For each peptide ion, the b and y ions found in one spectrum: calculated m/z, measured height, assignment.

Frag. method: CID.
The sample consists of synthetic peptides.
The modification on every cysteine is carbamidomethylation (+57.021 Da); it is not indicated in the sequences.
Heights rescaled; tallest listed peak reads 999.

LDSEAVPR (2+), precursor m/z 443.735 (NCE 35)
175.119  68 = y1
229.118  397 = b2
272.172  999 = y2
286.164  2 = y5++
316.150  94 = b3
329.680  204 = y6++
371.240  387 = y3
387.193  25 = y7++
442.277  1 = y4
516.230  132 = b5
571.320  129 = y5
615.298  349 = b6
658.352  823 = y6
712.351  10 = b7
773.379  65 = y7

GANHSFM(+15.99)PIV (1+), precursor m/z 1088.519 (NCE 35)
328.223  9 = y3
380.168  10 = b4
467.200  59 = b5
475.258  23 = y4
614.268  213 = b6
622.327  8 = y5
709.359  11 = y6
761.304  999 = b7
846.418  161 = y7
858.356  39 = b8
960.461  108 = y8
971.440  576 = b9

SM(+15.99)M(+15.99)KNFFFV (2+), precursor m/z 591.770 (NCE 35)
235.075  27 = b2
265.155  280 = y2
382.110  31 = b3
386.162  10 = b6++
401.218  1 = y6++
412.223  34 = y3
459.696  112 = b7++
533.230  999 = b8++
548.254  19 = y8++
559.292  66 = y4
624.248  28 = b5
673.334  6 = y5
771.316  117 = b6
801.429  21 = y6
918.385  530 = b7
948.465  63 = y7
1065.453  36 = b8
1095.500  1 = y8

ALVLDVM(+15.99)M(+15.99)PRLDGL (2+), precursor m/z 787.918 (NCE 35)
284.197  219 = b3
304.150  10 = y3
397.281  89 = b4
417.234  19 = y4
512.308  148 = b5
532.267  44 = y9++
573.336  37 = y5
579.804  51 = b10++
589.781  19 = y10++
611.376  208 = b6
636.346  38 = b11++
646.323  538 = y11++
670.388  999 = y6
693.860  496 = b12++
695.857  525 = y12++
722.370  200 = b13++
752.399  18 = y13++
758.412  308 = b7
817.424  563 = y7
905.447  541 = b8
964.459  819 = y8
1002.500  25 = b9
1063.527  371 = y9
1158.601  72 = b10
1178.554  914 = y10
1271.685  88 = b11
1291.638  338 = y11
1386.712  6 = b12
1390.707  37 = y12
1443.733  2 = b13

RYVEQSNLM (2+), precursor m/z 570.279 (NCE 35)
263.142  50 = y2
320.172  8 = b2
338.674  8 = b5++
377.185  14 = y3
382.190  3 = b6++
419.240  68 = b3
439.212  58 = b7++
464.217  53 = y4
495.754  999 = b8++
548.283  74 = b4
592.276  30 = y5
676.341  92 = b5
721.319  39 = y6
763.373  34 = b6
820.387  5 = y7
877.416  172 = b7
983.450  1 = y8
990.500  207 = b8

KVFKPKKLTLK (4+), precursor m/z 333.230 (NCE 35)
114.589  1 = b2++
130.602  42 = y2++
147.113  54 = y1
168.450  2 = b4+++
181.126  11 = y3++
188.123  1 = b3++
201.479  6 = y5+++
228.171  11 = b2
237.668  33 = y4++
243.499  24 = b6+++
244.178  36 = y6+++
252.171  24 = b4++
260.197  34 = y2
276.529  76 = y7+++
286.197  12 = b7+++
300.697  5 = b5++
301.715  28 = y5++
323.892  13 = b8+++
357.574  19 = b9+++
361.245  47 = y3
364.745  26 = b6++
365.763  16 = y6++
368.250  389 = y9+++
375.239  11 = b3
401.273  999 = y10+++
414.289  138 = y7++
428.792  17 = b7++
474.329  21 = y4
478.337  52 = y8++
485.334  4 = b8++
503.334  7 = b4
551.871  84 = y9++
600.387  5 = b5
601.405  2 = y10++
602.424  11 = y5
728.482  1 = b6
730.519  1 = y6
827.571  2 = y7

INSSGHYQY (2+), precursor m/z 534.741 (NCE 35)
182.081  239 = y1
228.134  397 = b2
310.140  42 = y2
315.166  95 = b3
380.175  40 = b7++
402.198  15 = b4
444.204  311 = b8++
459.220  5 = b5
473.203  63 = y3
478.199  57 = y8++
596.279  84 = b6
610.262  22 = y4
667.283  120 = y5
754.315  227 = y6
759.342  76 = b7
841.348  999 = y7
887.401  494 = b8
955.390  182 = y8

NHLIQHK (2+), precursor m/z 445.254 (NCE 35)
147.113  96 = y1
252.109  830 = b2
263.161  1 = y4++
284.172  87 = y2
303.672  2 = b5++
319.703  17 = y5++
365.193  454 = b3
372.201  117 = b6++
388.232  411 = y6++
412.230  121 = y3
478.277  156 = b4
525.314  554 = y4
606.336  159 = b5
638.398  999 = y5
743.395  251 = b6

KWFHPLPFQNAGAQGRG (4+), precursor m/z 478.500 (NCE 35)
145.085  1 = y3++
158.094  3 = b2++
200.441  17 = b4+++
209.114  24 = y4++
232.140  2 = y2
244.632  13 = y5++
273.143  43 = y6++
289.162  75 = y3
300.158  5 = b4++
308.662  22 = y7++
315.182  5 = b2
365.683  20 = y8++
394.547  75 = b9+++
405.227  24 = b6++
417.220  170 = y4
432.561  391 = b10+++
453.753  18 = b7++
456.240  999 = b11+++
462.250  11 = b3
475.247  1 = b12+++
488.258  66 = y5
498.926  224 = b13+++
503.247  2 = y10++
527.287  53 = b8++
541.612  56 = b14+++
545.279  493 = y6
551.773  11 = y11++
560.620  6 = b15+++
591.316  130 = b9++
594.966  29 = y16+++
599.309  19 = b4
608.315  7 = y12++
612.653  26 = b16+++
616.316  28 = y7
648.338  482 = b10++
683.856  62 = b11++
696.362  3 = b5
712.367  150 = b12++
725.371  2 = y14++
730.359  20 = y8
747.886  31 = b13++
798.905  1 = y15++
809.446  4 = b6
840.426  1 = b15++
858.418  3 = y9
891.945  1 = y16++
906.498  1 = b7
1005.486  1 = y10
1053.567  1 = b8

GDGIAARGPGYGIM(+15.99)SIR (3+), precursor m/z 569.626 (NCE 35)
173.056  3 = b2
175.119  2 = y1
230.077  11 = b3
261.639  5 = y4++
288.203  4 = y2
318.181  3 = y5++
321.172  1 = b7++
343.161  54 = b4
346.692  7 = y6++
349.683  1 = b8++
375.235  11 = y3
398.209  3 = b9++
414.198  23 = b5
426.720  2 = b10++
428.223  12 = y7++
456.734  1 = y8++
485.235  8 = b6
505.260  22 = y9++
508.251  29 = b11++
522.270  38 = y4
533.771  43 = y10++
536.762  11 = b12++
593.304  26 = b13++
611.822  36 = y11++
635.354  10 = y5
641.337  15 = b7
647.340  200 = y12++
666.822  8 = b14++
682.859  999 = y13++
692.376  37 = y6
698.358  6 = b8
739.401  23 = y14++
766.880  5 = b16++
767.912  41 = y15++
852.432  4 = b10
855.439  4 = y7
912.461  4 = y8
1009.514  2 = y9
1015.496  7 = b11
1066.535  2 = y10
1072.517  3 = b12
1185.601  1 = b13

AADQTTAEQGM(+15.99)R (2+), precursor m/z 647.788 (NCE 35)
258.108  97 = b3
322.154  54 = y2
354.161  3 = y6++
379.176  450 = y3
386.167  145 = b4
404.685  6 = y7++
455.208  3 = y8++
487.215  261 = b5
507.234  646 = y4
519.238  138 = y9++
576.751  547 = y10++
588.262  170 = b6
612.270  106 = y11++
636.277  809 = y5
659.299  117 = b7
707.314  723 = y6
788.342  277 = b8
808.362  999 = y7
909.409  692 = y8
916.401  290 = b9
973.422  36 = b10
1037.468  82 = y9
1120.458  110 = b11
1152.495  57 = y10

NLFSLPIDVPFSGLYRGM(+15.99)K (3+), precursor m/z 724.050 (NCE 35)
228.134  32 = b2
254.139  3 = y4++
294.148  6 = y2
335.671  2 = y5++
351.170  2 = y3
375.203  71 = b3
462.235  18 = b4
464.239  6 = y8++
507.271  13 = y4
537.774  12 = y9++
575.319  37 = b5
586.300  22 = y10++
635.834  48 = y11++
670.334  34 = y5
693.348  56 = y12++
749.890  11 = y13++
783.418  27 = y6
798.416  655 = y14++
840.440  14 = y7
854.958  113 = y15++
898.474  557 = y16++
900.483  33 = b8
910.491  22 = b16++
927.472  25 = y8
972.008  999 = y17++
999.551  14 = b9
1012.519  20 = b18++
1028.550  16 = y18++
1074.540  4 = y9
1096.604  6 = b10
1171.593  8 = y10
1243.672  2 = b11
1270.661  5 = y11
1330.704  1 = b12
1385.688  1 = y12

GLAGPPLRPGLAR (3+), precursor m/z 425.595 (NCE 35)
171.113  275 = b2
175.119  3 = y1
180.124  1 = y3++
208.634  1 = y4++
242.150  131 = b3
246.156  2 = y2
257.161  7 = y5++
299.171  153 = b4
335.211  10 = y6++
381.735  37 = b8++
391.753  2 = y7++
396.224  13 = b5
416.262  62 = y4
430.261  4 = b9++
440.280  41 = y8++
458.772  2 = b10++
488.806  999 = y9++
493.277  7 = b6
513.314  24 = y5
515.314  4 = b11++
517.317  710 = y10++
606.361  3 = b7
609.378  1 = y12++
669.415  1 = y6
762.462  2 = b8